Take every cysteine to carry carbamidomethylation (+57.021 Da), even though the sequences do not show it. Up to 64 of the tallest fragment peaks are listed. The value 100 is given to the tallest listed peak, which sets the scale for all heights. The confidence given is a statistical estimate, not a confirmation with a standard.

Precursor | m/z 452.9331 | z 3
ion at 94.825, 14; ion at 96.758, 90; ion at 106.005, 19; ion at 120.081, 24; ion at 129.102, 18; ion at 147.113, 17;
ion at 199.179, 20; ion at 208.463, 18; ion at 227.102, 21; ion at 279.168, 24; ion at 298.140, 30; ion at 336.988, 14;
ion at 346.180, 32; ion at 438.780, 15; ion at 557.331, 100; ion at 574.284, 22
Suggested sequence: M(+15.99)VVLDLIPEAIK
Confidence: 90%
Formula: C62H109N13O18S
Calculated monoisotopic mass: 1355.7734 Da
Backbone bonds with an ion: 3 of 11
Protein match: MAGUK p55 subfamily member 2 (TRIADDRAFT_63748, B3RRY4)
Protein positions: 456-467
Order taken from the database: M1-V3, L4-I7, P8-I11
Ion assignments: y5 557.33; b3 346.18; int. PEA 298.14; y5^2+ 279.17; int. PE 227.10; y1-H2O 129.10; y1 147.11

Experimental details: The sample was taken from Trichoplax sp. H2. Recorded for this sample: material: whole animals. enzyme=trypsin. The peptide ions were fragmented by HCD; the mass spectrometer was Q Exactive.